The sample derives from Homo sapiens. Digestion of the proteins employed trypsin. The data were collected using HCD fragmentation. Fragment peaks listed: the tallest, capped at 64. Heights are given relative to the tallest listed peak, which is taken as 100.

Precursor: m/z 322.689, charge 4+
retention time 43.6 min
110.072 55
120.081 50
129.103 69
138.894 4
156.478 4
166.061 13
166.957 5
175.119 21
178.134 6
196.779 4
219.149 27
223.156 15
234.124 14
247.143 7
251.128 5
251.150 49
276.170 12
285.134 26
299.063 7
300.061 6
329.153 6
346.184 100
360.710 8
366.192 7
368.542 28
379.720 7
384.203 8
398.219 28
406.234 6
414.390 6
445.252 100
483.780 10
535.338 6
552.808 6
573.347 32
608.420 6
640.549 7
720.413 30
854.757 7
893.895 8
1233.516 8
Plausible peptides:
- ALHFVFKVGNR - 0.99
Elemental formula: C61H94N18O13
Calculated mass: 1286.7248 Da
Matched intensity: 75%
Bonds covered: 8 of 10
Protein match: Glyoxalase domain-containing protein 4 (GLOD4, Q9HC38)
Protein positions: 6-16
Species: Homo sapiens
Measured neutral mass: 1286.727 Da
Residues the ladder does not order: F4-V5, G9-N10
Labelled peaks: immonium H at 110.072, immonium F at 120.081, y1 at 175.119, FV-CO internal at 219.149, LH-CO internal at 223.156, FV internal at 247.143, LH internal at 251.150, FK internal at 276.170, HF internal at 285.134, y3-NH3 at 329.153, y3 at 346.184, y6++ at 360.710, y9+++ at 368.542, HFV internal at 384.203, LHF internal at 398.219, y10+++ at 406.234, y4 at 445.252, y8++ at 483.780, y5 at 573.347, y6 at 720.413